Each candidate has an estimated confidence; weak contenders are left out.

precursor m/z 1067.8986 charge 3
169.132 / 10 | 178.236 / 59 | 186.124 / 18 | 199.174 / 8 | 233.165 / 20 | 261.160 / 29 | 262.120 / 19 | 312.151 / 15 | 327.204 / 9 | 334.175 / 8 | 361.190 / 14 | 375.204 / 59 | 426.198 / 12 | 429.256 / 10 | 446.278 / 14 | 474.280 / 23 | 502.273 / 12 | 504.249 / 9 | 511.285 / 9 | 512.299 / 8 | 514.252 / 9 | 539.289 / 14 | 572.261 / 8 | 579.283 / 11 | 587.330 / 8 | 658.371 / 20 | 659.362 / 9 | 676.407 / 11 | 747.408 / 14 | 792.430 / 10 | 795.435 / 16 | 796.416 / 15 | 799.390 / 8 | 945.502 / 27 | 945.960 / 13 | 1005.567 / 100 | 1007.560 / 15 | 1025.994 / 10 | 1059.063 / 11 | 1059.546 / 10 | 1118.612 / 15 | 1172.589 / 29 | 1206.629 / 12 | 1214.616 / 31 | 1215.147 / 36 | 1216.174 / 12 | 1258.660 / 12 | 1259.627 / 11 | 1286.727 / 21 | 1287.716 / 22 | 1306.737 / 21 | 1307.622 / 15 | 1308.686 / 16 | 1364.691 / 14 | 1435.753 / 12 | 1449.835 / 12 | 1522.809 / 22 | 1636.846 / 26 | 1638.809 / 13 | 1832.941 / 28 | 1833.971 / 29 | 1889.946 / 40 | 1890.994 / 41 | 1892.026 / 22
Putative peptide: IFNVLGEPVDNLGPVDSESTLPIHRPAPAF
Est. probability: 90%
Other possibilities: -
Modifications: none; Chemical formula: C146H225N37O44; Mass error: +7.3 ppm; Backbone bonds with an ion: 15 of 29; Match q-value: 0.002; Neutral mass: 3200.674 Da
Fragment assignments: 233.165 (a2); 261.160 (b2); 327.204 (internal NVL); 334.175 (y3); 361.190 (internal FNV); 375.204 (b3); 426.198 (internal PVDN); 446.278 (a4); 474.280 (b4); 502.273 (y5); 539.289 (internal PVDNL); 658.371 (y6); 795.435 (y7); 1005.567 (y9); 1059.546 (y20(2+)); 1206.629 (y23-NH3(2+)); 1215.147 (y23(2+)); 1306.737 (y12); 1364.691 (y26(2+)); 1435.753 (y13); 1522.809 (y14); 1833.971 (y17); 1890.994 (y18)

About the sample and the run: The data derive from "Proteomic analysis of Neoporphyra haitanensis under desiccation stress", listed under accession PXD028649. Material from Pyropia haitanensis was analysed. The enzyme used for digestion was trypsin. Acquisition: HCD on Orbitrap Fusion Lumos.